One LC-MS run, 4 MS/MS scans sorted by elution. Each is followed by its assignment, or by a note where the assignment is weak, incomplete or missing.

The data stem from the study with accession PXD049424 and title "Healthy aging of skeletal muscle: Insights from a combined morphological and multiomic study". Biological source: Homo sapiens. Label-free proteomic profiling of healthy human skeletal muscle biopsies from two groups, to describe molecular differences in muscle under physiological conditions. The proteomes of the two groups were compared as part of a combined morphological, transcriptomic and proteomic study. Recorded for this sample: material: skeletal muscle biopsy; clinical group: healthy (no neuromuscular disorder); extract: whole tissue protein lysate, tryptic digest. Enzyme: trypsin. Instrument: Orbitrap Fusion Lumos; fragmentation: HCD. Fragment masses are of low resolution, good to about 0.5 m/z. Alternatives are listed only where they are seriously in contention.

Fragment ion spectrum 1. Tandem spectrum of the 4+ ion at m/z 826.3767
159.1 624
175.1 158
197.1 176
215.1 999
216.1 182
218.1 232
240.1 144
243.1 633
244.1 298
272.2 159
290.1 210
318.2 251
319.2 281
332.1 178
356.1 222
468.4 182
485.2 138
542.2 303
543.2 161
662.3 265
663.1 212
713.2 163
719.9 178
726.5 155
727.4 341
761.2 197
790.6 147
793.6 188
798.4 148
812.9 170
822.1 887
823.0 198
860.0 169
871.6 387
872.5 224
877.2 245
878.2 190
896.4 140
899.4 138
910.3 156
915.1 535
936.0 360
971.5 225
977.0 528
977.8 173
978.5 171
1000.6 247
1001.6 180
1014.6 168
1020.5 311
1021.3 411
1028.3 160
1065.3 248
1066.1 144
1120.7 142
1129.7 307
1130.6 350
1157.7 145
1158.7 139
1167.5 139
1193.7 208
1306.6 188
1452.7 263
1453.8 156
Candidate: ELMWLNEKEEEEVGFDWSDRNTNMTAK at M+1 (98%)
Modified residues: none; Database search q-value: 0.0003
Fragment ions: imm(W) = 159.1 | a2 = 215.1 | y2 = 218.1 | b2 = 243.1 | y3 = 319.2 | b3-H2O = 356.1 | y8++ = 468.4 | b4-H2O = 542.2 | y11++ = 662.3 | y12++ = 719.9 | y13++ = 793.6 | y14-H2O++ = 812.9 | y15++ = 871.6 | y22+++ = 877.2 | b7-NH3 = 899.4 | y23+++ = 915.1 | y16++ = 936.0 | y24+++ = 977.0 | y17++ = 1000.6 | y25+++ = 1020.5 | y18++ = 1065.3 | y19++ = 1129.7 | y20++ = 1193.7

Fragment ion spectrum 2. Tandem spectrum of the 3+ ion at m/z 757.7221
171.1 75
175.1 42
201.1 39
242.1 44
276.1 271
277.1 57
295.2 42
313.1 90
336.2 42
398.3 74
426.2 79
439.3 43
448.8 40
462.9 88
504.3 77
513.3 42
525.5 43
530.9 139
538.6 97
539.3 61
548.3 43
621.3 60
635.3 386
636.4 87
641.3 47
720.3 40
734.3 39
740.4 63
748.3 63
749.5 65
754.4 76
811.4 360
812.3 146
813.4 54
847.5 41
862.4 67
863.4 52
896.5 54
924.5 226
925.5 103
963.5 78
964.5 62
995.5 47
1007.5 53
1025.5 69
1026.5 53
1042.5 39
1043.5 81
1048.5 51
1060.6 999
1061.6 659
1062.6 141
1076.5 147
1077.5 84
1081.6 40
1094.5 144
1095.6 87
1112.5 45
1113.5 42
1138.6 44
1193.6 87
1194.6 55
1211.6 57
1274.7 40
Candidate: VVHCSDLGLTSVPTNIPFDTR (99%)
Modified residues: none; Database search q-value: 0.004
Fragment ions: a2 = 171.1 | y1 = 175.1 | y2 = 276.1 | b3 = 336.2 | b4 = 439.3 | b9++ = 462.9 | b10-H2O++ = 504.3 | b10++ = 513.3 | y9++ = 530.9 | y5 = 635.3 | y5 13C = 636.4 | b6 = 641.3 | b7 = 754.4 | b8 = 811.4 | b8 13C = 812.3 | y7 = 862.4 | a9 = 896.5 | b9 = 924.5 | b9 13C = 925.5 | y8 = 963.5 | b10-H2O = 1007.5 | b10 = 1025.5 | b10 13C = 1026.5 | y9-H2O = 1042.5 | y9-NH3 = 1043.5 | y9 = 1060.6 | y9 13C = 1061.6 | b11-H2O = 1094.5 | b11-H2O 13C = 1095.6 | b11 = 1112.5 | b12-H2O = 1193.6 | b12-H2O 13C = 1194.6 | b12 = 1211.6

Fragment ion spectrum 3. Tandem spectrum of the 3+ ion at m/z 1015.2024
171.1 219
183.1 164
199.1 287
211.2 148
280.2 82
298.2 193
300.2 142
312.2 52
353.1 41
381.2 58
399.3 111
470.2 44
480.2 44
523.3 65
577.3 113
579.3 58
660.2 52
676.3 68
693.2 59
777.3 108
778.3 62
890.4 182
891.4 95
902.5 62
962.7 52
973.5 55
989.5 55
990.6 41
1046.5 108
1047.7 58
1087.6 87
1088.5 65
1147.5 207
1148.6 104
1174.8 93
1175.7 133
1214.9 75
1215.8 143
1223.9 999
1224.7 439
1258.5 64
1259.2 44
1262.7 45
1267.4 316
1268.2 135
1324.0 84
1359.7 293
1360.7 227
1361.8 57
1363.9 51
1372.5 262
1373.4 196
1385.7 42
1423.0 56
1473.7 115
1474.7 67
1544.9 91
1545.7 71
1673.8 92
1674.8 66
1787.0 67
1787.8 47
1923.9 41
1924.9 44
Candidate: VVTPLSPPTNLHLEANPDTGVLTVSWER at M+1 (55%); alternatively VVTPLSPPTN[Deamidated]LHLEANPDTGVLTVSWER (15%); alternatively VVTPLSPPTNLHLEAN[Deamidated]PDTGVLTVSWER (15%)
Fragment ions under the best match: a2 = 171.1 | b2 = 199.1 | b3 = 300.2 | y4 = 577.3 | b6-H2O = 579.3 | y6 = 777.3 | y6 13C = 778.3 | y7 = 890.4 | y7 13C = 891.4 | y17++ = 962.7 | y9 = 1046.5 | y10 = 1147.5 | y10 13C = 1148.6 | y22++ = 1223.9 | y11 = 1262.7 | y23++ = 1267.4 | y24++ = 1324.0 | y12 = 1359.7 | y12 13C = 1360.7 | y25++ = 1372.5 | y26++ = 1423.0 | y13 = 1473.7 | y13 13C = 1474.7 | y14 = 1544.9 | y14 13C = 1545.7 | y15 = 1673.8 | y15 13C = 1674.8 | y16 = 1787.0 | y16 13C = 1787.8 | y17 = 1923.9 | y17 13C = 1924.9

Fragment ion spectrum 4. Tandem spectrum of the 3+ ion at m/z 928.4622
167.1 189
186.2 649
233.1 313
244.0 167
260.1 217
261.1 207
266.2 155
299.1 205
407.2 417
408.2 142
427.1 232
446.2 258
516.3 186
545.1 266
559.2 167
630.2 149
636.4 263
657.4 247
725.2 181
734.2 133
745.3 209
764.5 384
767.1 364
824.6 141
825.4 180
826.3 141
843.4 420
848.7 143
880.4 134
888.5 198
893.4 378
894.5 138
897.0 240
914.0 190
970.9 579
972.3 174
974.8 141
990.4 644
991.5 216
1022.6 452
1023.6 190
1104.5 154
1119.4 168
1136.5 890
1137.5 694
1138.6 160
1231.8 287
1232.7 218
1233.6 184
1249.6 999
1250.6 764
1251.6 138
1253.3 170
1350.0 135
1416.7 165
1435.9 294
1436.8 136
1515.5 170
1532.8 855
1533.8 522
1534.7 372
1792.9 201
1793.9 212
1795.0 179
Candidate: GQLTTDQVFPYPSVLN[Deamidated]EEQTQFLK (65%); alternatively GQLTTDQVFPYPSVLNEEQTQFLK at M+1 (10%); alternatively GQLTTDQ[Deamidated]VFPYPSVLNEEQTQFLK (10%)
Fragment ions under the best match: b2 = 186.2 | y2 = 260.1 | b3 = 299.1 | y3 = 407.2 | y3 13C = 408.2 | y5 = 636.4 | y6 = 764.5 | y13++ or b14++ = 767.1 | b8-H2O = 825.4 | b8 = 843.4 | y15-H2O++ = 888.5 | y7 = 893.4 | y7 13C = 894.5 | y16++ = 970.9 | b9 = 990.4 | b9 13C = 991.5 | y8 = 1022.6 | y8 13C = 1023.6 | y9 = 1137.5 | y9 13C = 1138.6 | y10 or b11 = 1250.6 | b13-H2O = 1416.7